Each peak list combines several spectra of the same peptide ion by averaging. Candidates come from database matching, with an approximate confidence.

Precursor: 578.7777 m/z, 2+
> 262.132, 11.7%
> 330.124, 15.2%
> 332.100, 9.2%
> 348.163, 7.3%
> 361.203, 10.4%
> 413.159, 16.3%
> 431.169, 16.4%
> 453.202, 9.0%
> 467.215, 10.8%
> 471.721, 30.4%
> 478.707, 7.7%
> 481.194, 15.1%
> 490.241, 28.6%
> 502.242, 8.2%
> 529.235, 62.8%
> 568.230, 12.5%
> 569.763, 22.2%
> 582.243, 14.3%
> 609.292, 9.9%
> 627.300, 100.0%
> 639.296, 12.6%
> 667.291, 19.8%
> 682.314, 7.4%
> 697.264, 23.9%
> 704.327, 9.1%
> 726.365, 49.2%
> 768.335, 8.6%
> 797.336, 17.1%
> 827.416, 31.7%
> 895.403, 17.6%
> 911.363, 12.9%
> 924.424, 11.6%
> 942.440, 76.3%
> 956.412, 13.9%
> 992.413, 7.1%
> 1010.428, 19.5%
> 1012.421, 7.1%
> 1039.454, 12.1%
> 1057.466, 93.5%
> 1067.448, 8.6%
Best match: VDDTVHEVDK - 99%
PTMs: none
Calculated mass: 1155.5408 Da
Matched intensity: 82%
Residues whose order the peaks leave open: none
Assigned peaks: y2 +DK 262.132, y3 +V 361.203, y4 +E 490.241, y5 +H 627.300, y6 +V 726.365, y7 +T 827.416, y8 +D 942.440, y8++ 471.721, y9 +D 1057.466, y9++ 529.235, b3 +VDD 330.124, b4 +T 431.169, b6 +VH 667.291, b8 +EV 895.403, b9 +D 1010.428, y5-H2O 609.292, y8-H2O 924.424, y9-H2O 1039.454, b4-H2O 413.159, b9-H2O 992.413, a6 639.296, p-H2O++ 569.763, internal DDT 332.100, internal DTVH 453.202, internal TVHE 467.215, internal HEVD 481.194

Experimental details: The sample was taken from Zea mays. Ions fragmented via CID.